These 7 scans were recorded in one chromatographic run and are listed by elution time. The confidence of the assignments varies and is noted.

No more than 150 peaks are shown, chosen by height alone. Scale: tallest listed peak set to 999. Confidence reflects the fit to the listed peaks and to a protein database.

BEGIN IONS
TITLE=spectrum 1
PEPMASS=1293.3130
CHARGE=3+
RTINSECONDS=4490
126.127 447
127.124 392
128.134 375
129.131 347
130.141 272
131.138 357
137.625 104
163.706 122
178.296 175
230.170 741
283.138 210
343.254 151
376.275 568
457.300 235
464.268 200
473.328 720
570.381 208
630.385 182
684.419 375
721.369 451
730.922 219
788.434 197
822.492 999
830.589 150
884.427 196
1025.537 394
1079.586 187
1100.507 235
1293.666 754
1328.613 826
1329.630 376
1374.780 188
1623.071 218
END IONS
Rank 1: (tmt)-FSQEYESIDPGQQFTWENSN(deam)SEVNK(tmt)PK(tmt) via the M+1 peak
Confidence: 40%
Could also be: (tmt)-FSQEYESIDPGQQFTWEN(deam)SNSEVNK(tmt)PK(tmt) via the M+1 peak (25%); (tmt)-FSQEYESIDPGQQFTWENSNSEVN(deam)K(tmt)PK(tmt) via the M+1 peak (20%)
Protein match: Receptor-type tyrosine-protein phosphatase F (Ptprf, A2A8L5) | Taxon: Mus musculus | Observed mass: 3876.917 Da (M+1 peak)
Peak labels (first sequence): reporter ion 126.127 | reporter ion 127.124 | reporter ion 128.134 | reporter ion 129.131 | reporter ion 130.141 | reporter ion 131.138 | cleaved tag 230.170 | int. PGQ 283.138 | y(1) 376.275 | b(2) 464.268 | y(2) 473.328 | y(7)++ 630.385 | b(4) 721.369 | y(10)++ 788.434 | y(3) 830.589 | b(5) 884.427 | b(7) 1100.507 | b(9) 1328.613 | y(8) 1374.780

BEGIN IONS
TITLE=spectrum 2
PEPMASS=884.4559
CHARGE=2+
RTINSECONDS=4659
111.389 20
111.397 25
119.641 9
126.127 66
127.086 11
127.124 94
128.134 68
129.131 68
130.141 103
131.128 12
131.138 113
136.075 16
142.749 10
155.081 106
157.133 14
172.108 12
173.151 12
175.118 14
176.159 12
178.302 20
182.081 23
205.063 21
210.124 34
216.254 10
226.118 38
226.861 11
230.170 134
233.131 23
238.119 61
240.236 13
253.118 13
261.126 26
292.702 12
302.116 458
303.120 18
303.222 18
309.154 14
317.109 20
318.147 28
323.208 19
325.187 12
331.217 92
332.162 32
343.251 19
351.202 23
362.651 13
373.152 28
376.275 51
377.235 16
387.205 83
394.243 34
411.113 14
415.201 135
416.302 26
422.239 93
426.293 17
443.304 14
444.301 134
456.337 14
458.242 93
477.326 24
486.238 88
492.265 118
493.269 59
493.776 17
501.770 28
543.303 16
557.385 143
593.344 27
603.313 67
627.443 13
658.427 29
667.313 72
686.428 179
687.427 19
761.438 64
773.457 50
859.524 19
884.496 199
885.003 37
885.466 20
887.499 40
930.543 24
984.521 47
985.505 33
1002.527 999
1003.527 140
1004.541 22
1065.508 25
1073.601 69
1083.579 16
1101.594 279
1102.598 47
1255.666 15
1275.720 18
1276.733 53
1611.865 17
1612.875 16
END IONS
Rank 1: (tmt)-TILESNDVPGM(ox)LAY
Confidence: 95%
Modifications: a TMT 6/10/11-plex tag on the N-terminus and oxidation on M11 | Calculated monoisotopic mass: 1766.8963 Da | Explained intensity: 71% | Backbone bonds with an ion: 11 of 13 | Observed mass: 1766.897 Da
Peak labels: reporter ion 126.127 | int. PG-CO 127.086 | reporter ion 127.124 | reporter ion 128.134 | reporter ion 129.131 | reporter ion 130.141 | reporter ion 131.138 | imm. Y 136.075 | int. PG 155.081 | y(1) 182.081 | int. GM(ox) 205.063 | cleaved tag 230.170 | int. M(ox)L-CO 233.131 | y(2) 253.118 | int. M(ox)L 261.126 | int. PGM(ox) 302.116 | int. PGM(ox) isotope 303.120 | a(1) 303.222 | int. SND 317.109 | int. GM(ox)L 318.147 | b(1) 331.217 | int. M(ox)LA 332.162 | int. PGM(ox)L 415.201 | a(2) 416.302 | b(2)-H2O 426.293 | b(2) 444.301 | int. PGM(ox)LA 486.238 | b(3) 557.385 | y(6)-CH4SO 603.313 | y(6) 667.313 | b(4) 686.428 | b(4) isotope 687.427 | b(5) 773.457 | b(6) 887.499 | b(7)-H2O 984.521 | b(7)-NH3 985.505 | b(7) 1002.527 | b(7) isotope 1003.527 | a(8) 1073.601 | b(8)-H2O 1083.579 | b(8) 1101.594 | b(8) isotope 1102.598 | b(10) 1255.666

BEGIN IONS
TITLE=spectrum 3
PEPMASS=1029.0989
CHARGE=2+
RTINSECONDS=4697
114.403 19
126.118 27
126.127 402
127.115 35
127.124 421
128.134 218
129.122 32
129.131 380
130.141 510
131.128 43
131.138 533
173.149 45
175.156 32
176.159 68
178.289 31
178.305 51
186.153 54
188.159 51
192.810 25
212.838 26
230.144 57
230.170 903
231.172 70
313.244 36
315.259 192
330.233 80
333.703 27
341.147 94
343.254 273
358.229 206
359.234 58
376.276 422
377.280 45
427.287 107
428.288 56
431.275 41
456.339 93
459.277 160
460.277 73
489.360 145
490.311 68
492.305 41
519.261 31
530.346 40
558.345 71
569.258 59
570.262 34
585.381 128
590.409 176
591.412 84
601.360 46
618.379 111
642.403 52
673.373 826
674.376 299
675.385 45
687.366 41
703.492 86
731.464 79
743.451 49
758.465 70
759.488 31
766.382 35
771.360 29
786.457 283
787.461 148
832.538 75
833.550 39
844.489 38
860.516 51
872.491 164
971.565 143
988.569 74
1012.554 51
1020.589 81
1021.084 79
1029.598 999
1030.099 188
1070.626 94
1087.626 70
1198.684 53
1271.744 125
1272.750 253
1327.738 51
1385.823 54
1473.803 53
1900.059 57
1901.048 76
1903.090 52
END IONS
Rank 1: (tmt)-QTVDIPENVEITLK(tmt)
Confidence: 99%
Modifications: a TMT 6/10/11-plex tag on the N-terminus and a TMT 6/10/11-plex tag on K14 | Calculated monoisotopic mass: 2056.1822 Da | Explained intensity: 61% | Backbone bonds with an ion: 11 of 13 | Observed mass: 2056.183 Da
Peak labels: reporter ion 126.118 | reporter ion 126.127 | reporter ion 127.124 | reporter ion 128.134 | reporter ion 129.131 | reporter ion 130.141 | reporter ion 131.138 | cleaved tag 230.170 | cleaved tag isotope 231.172 | a(1) 330.233 | int. PEN 341.147 | b(1) 358.229 | b(1) isotope 359.234 | y(1) 376.276 | y(1) isotope 377.280 | b(2) 459.277 | b(2) isotope 460.277 | y(2) 489.360 | a(3) 530.346 | b(3) 558.345 | int. PENVE 569.258 | int. PENVE isotope 570.262 | y(3) 590.409 | y(3) isotope 591.412 | b(4) 673.373 | b(4) isotope 674.376 | b(4) 2nd isotope 675.385 | y(4) 703.492 | a(5) 758.465 | b(5) 786.457 | b(5) isotope 787.461 | y(5) 832.538 | b(7) 1012.554 | parent-NH3++ 1020.589 | parent-NH3++ isotope 1021.084 | y(9) 1271.744

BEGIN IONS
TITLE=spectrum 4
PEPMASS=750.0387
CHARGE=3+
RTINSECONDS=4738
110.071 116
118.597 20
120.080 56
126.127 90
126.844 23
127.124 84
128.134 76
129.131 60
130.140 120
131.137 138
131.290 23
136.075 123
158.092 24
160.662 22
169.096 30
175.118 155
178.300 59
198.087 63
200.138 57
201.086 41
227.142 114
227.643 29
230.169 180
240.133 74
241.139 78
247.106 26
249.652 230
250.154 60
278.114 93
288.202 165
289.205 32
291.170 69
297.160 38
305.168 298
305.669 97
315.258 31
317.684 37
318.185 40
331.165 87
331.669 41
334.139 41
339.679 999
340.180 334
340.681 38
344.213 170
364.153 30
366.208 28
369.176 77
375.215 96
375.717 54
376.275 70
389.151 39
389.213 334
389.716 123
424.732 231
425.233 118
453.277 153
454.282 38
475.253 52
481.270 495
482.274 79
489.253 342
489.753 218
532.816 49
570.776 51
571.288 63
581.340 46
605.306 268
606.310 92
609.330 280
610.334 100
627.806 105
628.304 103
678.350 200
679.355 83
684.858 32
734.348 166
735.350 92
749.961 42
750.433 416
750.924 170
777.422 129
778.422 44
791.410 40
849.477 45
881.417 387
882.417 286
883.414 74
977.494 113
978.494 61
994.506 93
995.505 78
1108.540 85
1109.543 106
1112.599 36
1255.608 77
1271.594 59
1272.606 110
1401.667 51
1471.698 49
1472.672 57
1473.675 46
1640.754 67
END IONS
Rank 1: (tmt)-NHQS(-h2o)VAEYNIFEGMELR
Confidence: 90%
Modifications: a TMT 6/10/11-plex tag on the N-terminus and dehydration on S4 | Calculated monoisotopic mass: 2247.0945 Da | Explained intensity: 78% | Backbone bonds with an ion: 14 of 16 | Protein match: Dihydropyrimidinase-related protein 3 (Dpysl3, Q62188) | Taxon: Mus musculus | Observed mass: 2247.094 Da
Peak labels: imm. H 110.071 | imm. F 120.080 | reporter ion 126.127 | reporter ion 127.124 | reporter ion 128.134 | reporter ion 129.131 | reporter ion 130.140 | reporter ion 131.137 | imm. Y 136.075 | y(1)-NH3 158.092 | int. S(-h2o)V 169.096 | y(1) 175.118 | int. QS(-h2o) 198.087 | int. AE 201.086 | cleaved tag 230.169 | int. S(-h2o)VA 240.133 | b(2)++ 241.139 | int. YN 278.114 | y(2) 288.202 | y(2) isotope 289.205 | b(3)++ 305.168 | b(3)++ isotope 305.669 | b(4)-NH3++ 331.165 | b(4)-NH3++ isotope 331.669 | int. FEG 334.139 | b(4)++ 339.679 | b(4)++ isotope 340.180 | b(4)++ 2nd isotope 340.681 | b(1) 344.213 | int. S(-h2o)VAE 369.176 | b(5)++ 389.213 | b(5)++ isotope 389.716 | b(6)++ 424.732 | b(6)++ isotope 425.233 | a(2) 453.277 | a(2) isotope 454.282 | b(2) 481.270 | b(2) isotope 482.274 | b(7)++ 489.253 | b(7)++ isotope 489.753 | a(3) 581.340 | y(5) 605.306 | y(5) isotope 606.310 | b(3) 609.330 | b(3) isotope 610.334 | b(9)++ 627.806 | b(9)++ isotope 628.304 | b(4) 678.350 | b(4) isotope 679.355 | y(6) 734.348 | y(6) isotope 735.350 | b(5) 777.422 | b(5) isotope 778.422 | y(7) 881.417 | y(7) isotope 882.417 | y(7) 2nd isotope 883.414 | b(7) 977.494 | b(7) isotope 978.494 | y(8) 994.506 | y(8) isotope 995.505 | y(9) 1108.540 | y(9) isotope 1109.543 | y(10) 1271.594

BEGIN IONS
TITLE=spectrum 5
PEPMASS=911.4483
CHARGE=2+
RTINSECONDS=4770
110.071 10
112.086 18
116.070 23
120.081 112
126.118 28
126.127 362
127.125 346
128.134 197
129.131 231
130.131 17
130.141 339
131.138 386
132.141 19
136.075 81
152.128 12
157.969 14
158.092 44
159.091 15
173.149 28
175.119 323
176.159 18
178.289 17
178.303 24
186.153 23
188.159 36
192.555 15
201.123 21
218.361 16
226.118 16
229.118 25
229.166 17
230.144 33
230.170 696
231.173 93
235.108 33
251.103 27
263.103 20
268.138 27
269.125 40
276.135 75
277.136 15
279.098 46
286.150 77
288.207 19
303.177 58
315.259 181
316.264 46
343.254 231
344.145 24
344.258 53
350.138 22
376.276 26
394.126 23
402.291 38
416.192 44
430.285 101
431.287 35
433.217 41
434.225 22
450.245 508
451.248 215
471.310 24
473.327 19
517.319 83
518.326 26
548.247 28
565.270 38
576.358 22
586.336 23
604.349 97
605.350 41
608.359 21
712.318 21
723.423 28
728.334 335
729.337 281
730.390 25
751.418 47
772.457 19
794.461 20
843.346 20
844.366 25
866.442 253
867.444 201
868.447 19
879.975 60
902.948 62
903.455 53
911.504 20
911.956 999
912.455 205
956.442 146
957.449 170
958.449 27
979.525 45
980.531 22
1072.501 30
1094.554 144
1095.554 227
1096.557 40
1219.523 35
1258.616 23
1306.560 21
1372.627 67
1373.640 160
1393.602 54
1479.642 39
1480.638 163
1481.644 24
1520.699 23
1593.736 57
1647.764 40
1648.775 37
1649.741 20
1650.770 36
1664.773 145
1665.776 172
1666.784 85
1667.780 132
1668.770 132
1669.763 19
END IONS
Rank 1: (tmt)-LSSSFDLDYDFQR
Confidence: 99%
Modifications: a TMT 6/10/11-plex tag on the N-terminus | Calculated monoisotopic mass: 1820.8784 Da | Explained intensity: 67% | Backbone bonds with an ion: 12 of 12 | Observed mass: 1820.882 Da
Peak labels: imm. R-NH3 112.086 | imm. F 120.081 | reporter ion 126.118 | reporter ion 126.127 | reporter ion 127.125 | reporter ion 128.134 | reporter ion 129.131 | reporter ion 130.131 | reporter ion 130.141 | reporter ion 131.138 | reporter ion isotope 132.141 | imm. Y 136.075 | y(1)-NH3 158.092 | y(1) 175.119 | int. DL-CO 201.123 | int. DL 229.118 | cleaved tag 230.170 | cleaved tag isotope 231.173 | int. SF 235.108 | int. DY-CO 251.103 | int. FD 263.103 | int. FQ 276.135 | int. FQ isotope 277.136 | int. DY 279.098 | y(2)-NH3 286.150 | y(2) 303.177 | a(1) 315.259 | a(1) isotope 316.264 | b(1) 343.254 | int. DLD 344.145 | b(1) isotope 344.258 | int. DYD 394.126 | a(2) 402.291 | b(2) 430.285 | b(2) isotope 431.287 | y(3)-NH3 433.217 | y(3) 450.245 | y(3) isotope 451.248 | b(3) 517.319 | b(3) isotope 518.326 | y(4)-NH3 548.247 | y(4) 565.270 | a(4) 576.358 | b(4)-H2O 586.336 | b(4) 604.349 | b(4) isotope 605.350 | a(5) 723.423 | y(5) 728.334 | y(5) isotope 729.337 | b(5) 751.418 | b(6) 866.442 | b(6) isotope 867.444 | b(6) 2nd isotope 868.447 | y(7) 956.442 | y(7) isotope 957.449 | y(7) 2nd isotope 958.449 | b(7) 979.525 | b(7) isotope 980.531 | b(8) 1094.554 | b(10) 1372.627 | y(12) 1479.642 | b(12) 1647.764 | b(12) isotope 1648.775

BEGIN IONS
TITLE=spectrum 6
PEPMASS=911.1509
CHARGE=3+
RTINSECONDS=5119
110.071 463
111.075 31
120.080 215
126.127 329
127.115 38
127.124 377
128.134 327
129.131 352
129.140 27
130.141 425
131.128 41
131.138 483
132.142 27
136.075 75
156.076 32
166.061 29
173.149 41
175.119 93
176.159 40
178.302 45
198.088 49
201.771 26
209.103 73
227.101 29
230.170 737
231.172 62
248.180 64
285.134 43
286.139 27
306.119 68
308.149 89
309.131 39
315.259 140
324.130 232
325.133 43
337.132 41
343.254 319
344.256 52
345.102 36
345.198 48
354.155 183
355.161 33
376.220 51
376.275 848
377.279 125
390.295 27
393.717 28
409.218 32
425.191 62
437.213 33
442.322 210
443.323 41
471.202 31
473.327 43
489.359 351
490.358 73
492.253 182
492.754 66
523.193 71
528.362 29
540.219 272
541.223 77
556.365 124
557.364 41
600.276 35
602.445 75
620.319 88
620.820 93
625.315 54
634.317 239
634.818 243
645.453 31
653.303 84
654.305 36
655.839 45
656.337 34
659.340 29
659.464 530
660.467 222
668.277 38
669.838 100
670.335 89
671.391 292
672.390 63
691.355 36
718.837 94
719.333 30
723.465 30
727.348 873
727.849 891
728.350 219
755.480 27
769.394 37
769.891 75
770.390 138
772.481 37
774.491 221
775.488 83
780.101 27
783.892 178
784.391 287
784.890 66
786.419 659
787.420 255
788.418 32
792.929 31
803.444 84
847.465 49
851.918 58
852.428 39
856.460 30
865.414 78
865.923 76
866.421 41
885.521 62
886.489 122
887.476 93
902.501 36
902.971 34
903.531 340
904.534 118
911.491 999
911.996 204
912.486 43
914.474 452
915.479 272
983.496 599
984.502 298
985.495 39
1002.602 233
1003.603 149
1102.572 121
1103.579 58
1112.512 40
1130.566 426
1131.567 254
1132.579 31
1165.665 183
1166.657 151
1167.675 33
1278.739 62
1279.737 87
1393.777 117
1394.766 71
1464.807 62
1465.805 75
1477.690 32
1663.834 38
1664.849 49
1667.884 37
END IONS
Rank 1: (tmt)-IVNDDQS(-h2o)FHADLYVEDGLIK(tmt)
Confidence: 90%
Modifications: a TMT 6/10/11-plex tag on the N-terminus, dehydration on S7 and a TMT 6/10/11-plex tag on K20 | Calculated monoisotopic mass: 2730.4270 Da | Explained intensity: 78% | Backbone bonds with an ion: 19 of 19 | Protein match: Dihydropyrimidinase-related protein 4 (Dpysl4, O35098) | Taxon: Mus musculus | Observed mass: 2730.431 Da
Peak labels: imm. H 110.071 | imm. H isotope 111.075 | imm. F 120.080 | reporter ion 126.127 | reporter ion 127.124 | reporter ion 128.134 | reporter ion 129.131 | reporter ion 129.140 | reporter ion 130.141 | reporter ion 131.138 | reporter ion isotope 132.142 | imm. Y 136.075 | int. QS(-h2o) 198.088 | int. HA 209.103 | cleaved tag 230.170 | cleaved tag isotope 231.172 | int. FH 285.134 | int. DGL 286.139 | a(1) 315.259 | int. HAD 324.130 | int. HAD isotope 325.133 | b(1) 343.254 | b(1) isotope 344.256 | int. NDD 345.102 | int. S(-h2o)FH 354.155 | int. S(-h2o)FH isotope 355.161 | int. LYV 376.220 | y(1) 376.275 | y(1) isotope 377.279 | int. S(-h2o)FHA 425.191 | int. HADL 437.213 | b(2) 442.322 | b(2) isotope 443.323 | y(2) 489.359 | y(2) isotope 490.358 | b(3) 556.365 | b(3) isotope 557.364 | y(3) 602.445 | b(9)-H2O++ 625.315 | b(9)++ 634.317 | b(9)++ isotope 634.818 | y(4) 659.464 | y(4) isotope 660.467 | b(10)++ 669.838 | b(10)++ isotope 670.335 | b(4) 671.391 | b(4) isotope 672.390 | b(11)-NH3++ 718.837 | b(11)-NH3++ isotope 719.333 | b(11)++ 727.348 | b(11)++ isotope 727.849 | b(11)++ 2nd isotope 728.350 | b(5)-NH3 769.394 | y(5) 774.491 | y(5) isotope 775.488 | b(12)++ 783.892 | b(12)++ isotope 784.391 | b(12)++ 2nd isotope 784.890 | b(5) 786.419 | b(5) isotope 787.420 | b(5) 2nd isotope 788.418 | y(12)-NH3++ 792.929 | b(13)++ 865.414 | b(13)++ isotope 865.923 | b(13)++ 2nd isotope 866.421 | y(6)-H2O 885.521 | y(6) 903.531 | y(6) isotope 904.534 | b(6) 914.474 | b(6) isotope 915.479 | b(7) 983.496 | b(7) isotope 984.502 | y(7) 1002.602 | y(7) isotope 1003.603 | a(8) 1102.572 | a(8) isotope 1103.579 | b(8) 1130.566 | b(8) isotope 1131.567 | b(8) 2nd isotope 1132.579 | y(8) 1165.665 | y(9) 1278.739 | y(9) isotope 1279.737 | y(10) 1393.777 | y(11) 1464.807 | y(11) isotope 1465.805

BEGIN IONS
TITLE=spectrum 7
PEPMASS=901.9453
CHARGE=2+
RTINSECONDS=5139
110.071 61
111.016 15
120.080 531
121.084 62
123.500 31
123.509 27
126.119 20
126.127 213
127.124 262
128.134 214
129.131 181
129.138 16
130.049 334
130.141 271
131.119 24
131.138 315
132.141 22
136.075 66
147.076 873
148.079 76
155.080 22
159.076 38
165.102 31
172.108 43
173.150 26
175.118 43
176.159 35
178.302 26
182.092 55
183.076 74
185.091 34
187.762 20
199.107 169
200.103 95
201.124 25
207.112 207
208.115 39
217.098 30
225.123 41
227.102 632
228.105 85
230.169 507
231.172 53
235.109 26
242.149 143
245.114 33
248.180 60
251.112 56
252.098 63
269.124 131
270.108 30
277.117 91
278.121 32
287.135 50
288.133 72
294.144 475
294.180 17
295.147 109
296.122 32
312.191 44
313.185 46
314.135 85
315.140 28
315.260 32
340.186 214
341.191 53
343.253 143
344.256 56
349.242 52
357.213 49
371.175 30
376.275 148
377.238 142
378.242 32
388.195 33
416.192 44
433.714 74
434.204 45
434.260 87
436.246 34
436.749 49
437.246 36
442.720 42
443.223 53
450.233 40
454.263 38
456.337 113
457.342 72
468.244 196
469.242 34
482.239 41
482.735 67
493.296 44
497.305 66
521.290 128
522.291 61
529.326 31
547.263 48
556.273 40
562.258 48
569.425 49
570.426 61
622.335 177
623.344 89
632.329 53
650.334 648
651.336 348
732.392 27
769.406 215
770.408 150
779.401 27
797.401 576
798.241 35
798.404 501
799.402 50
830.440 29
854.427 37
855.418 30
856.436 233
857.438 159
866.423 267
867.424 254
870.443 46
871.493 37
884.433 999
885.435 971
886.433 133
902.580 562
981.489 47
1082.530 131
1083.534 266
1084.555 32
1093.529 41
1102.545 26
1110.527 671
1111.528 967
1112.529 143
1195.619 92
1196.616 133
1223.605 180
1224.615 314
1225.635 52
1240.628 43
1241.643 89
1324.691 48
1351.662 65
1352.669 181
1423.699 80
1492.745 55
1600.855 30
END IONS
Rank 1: (tmt)-FGSEFSPELQASFQ
Confidence: 99%
Modifications: a TMT 6/10/11-plex tag on the N-terminus | Calculated monoisotopic mass: 1801.8726 Da | Explained intensity: 71% | Backbone bonds with an ion: 12 of 13 | Protein match: Hemoglobin fetal subunit beta (P02081) | Taxon: Bos taurus | Observed mass: 1801.876 Da
Peak labels: imm. F 120.080 | imm. F isotope 121.084 | reporter ion 126.119 | reporter ion 126.127 | reporter ion 127.124 | reporter ion 128.134 | reporter ion 129.131 | reporter ion 129.138 | reporter ion 130.141 | reporter ion 131.138 | reporter ion isotope 132.141 | y(1) 147.076 | y(1) isotope 148.079 | int. AS 159.076 | int. QA-CO 172.108 | int. SP 185.091 | int. PE-CO 199.107 | int. QA 200.103 | int. FS-CO 207.112 | int. FS-CO isotope 208.115 | int. FS-H2O 217.098 | int. PE 227.102 | int. PE isotope 228.105 | cleaved tag 230.169 | cleaved tag isotope 231.172 | int. FS 235.109 | int. LQ 242.149 | int. QAS-H2O 269.124 | y(2)-NH3 277.117 | y(2)-NH3 isotope 278.121 | int. QAS 287.135 | y(2) 294.144 | y(2) isotope 295.147 | int. SPE-H2O 296.122 | int. LQA 313.185 | int. SPE 314.135 | int. SPE isotope 315.140 | int. PEL 340.186 | int. PEL isotope 341.191 | a(1) 349.242 | b(1) 377.238 | b(1) isotope 378.242 | y(4)-H2O 434.204 | b(2) 434.260 | int. PELQ 468.244 | a(3) 493.296 | b(3) 521.290 | b(3) isotope 522.291 | y(5)-H2O 562.258 | a(4) 622.335 | a(4) isotope 623.344 | b(4)-H2O 632.329 | b(4) 650.334 | b(4) isotope 651.336 | a(5) 769.406 | a(5) isotope 770.408 | b(5) 797.401 | b(5) isotope 798.404 | b(5) 2nd isotope 799.402 | a(6) 856.436 | a(6) isotope 857.438 | b(6)-H2O 866.423 | b(6)-H2O isotope 867.424 | b(6) 884.433 | b(6) isotope 885.435 | b(6) 2nd isotope 886.433 | b(7) 981.489 | a(8) 1082.530 | b(8) 1110.527 | a(9) 1195.619 | a(9) isotope 1196.616 | b(9) 1223.605 | b(10) 1351.662

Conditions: Organisms in this study: Homo sapiens and Mus musculus. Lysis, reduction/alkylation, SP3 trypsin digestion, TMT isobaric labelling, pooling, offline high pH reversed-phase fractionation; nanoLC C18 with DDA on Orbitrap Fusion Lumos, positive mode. Sample details: method: TMT isobaric labelling, high pH reversed-phase fractionation, nanoLC-MS/MS DDA; fraction: fraction 11. The protease here was trypsin. For these spectra the fragmentation method was HCD.